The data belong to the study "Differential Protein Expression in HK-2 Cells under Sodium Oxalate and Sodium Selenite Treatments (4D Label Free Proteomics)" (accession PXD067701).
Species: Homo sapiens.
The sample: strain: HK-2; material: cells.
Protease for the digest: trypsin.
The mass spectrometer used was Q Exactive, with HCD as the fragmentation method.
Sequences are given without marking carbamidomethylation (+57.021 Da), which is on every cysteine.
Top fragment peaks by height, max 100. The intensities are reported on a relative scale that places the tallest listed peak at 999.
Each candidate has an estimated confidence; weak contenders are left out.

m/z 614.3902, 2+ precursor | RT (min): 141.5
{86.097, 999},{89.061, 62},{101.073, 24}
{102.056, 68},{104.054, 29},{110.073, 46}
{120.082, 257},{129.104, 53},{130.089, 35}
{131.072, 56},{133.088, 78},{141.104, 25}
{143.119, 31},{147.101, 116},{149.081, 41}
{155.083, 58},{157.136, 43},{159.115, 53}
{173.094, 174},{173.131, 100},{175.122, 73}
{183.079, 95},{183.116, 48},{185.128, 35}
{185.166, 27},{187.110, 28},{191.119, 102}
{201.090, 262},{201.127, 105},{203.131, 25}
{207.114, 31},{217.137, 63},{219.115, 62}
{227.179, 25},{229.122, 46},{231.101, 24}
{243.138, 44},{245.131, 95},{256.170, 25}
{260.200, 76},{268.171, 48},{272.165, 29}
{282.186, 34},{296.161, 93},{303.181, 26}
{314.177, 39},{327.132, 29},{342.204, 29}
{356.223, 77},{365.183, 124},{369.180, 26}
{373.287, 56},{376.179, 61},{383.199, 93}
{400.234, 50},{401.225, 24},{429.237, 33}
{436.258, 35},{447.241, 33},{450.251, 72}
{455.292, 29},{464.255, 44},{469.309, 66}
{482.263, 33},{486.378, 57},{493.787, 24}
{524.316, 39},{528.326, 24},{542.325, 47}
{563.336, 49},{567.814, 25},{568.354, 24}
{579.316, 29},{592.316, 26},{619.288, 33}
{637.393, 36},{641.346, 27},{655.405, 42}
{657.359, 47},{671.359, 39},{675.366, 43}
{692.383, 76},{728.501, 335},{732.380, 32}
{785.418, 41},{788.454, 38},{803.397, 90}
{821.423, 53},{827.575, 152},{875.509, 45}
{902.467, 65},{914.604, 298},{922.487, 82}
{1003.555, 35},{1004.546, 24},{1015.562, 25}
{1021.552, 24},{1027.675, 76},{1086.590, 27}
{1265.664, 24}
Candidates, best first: {"EALSVIELLLK": "confident, 99%"}
PTMs: none
Source protein: Proteasome adapter and scaffold protein ECM29 (ECPAS, Q5VYK3)
Neutral mass: 1226.766 Da
Peptide ends: one end was not made by the enzyme
Residues whose order the peaks leave open: E1-A2, I6-E7, L10-K11
Peak assignments: immonium L/I 86.097; a1+ 102.056; y1-H2O+ 129.104; y1-NH3+ 130.089; int SV-CO 159.115; a2+ 173.094; int LS-CO 173.131; b2-H2O+ 183.079; int LS-H2O 183.116; int SV 187.110; b2+ 201.090; int LS 201.127; int LL 227.179; int IE 243.138; y2+ 260.200; int ALS 272.165; b3-H2O+ 296.161; b3+ 314.177; int VIE 342.204; int IEL 356.223; y3+ 373.287; b4-H2O+ 383.199; int SVIE 429.237; int VIEL 455.292; int IELL 469.309; b5-H2O+ 482.263; y4+ 486.378; y6+ 728.501; y7+ 827.575; y8+ 914.604; y9+ 1027.675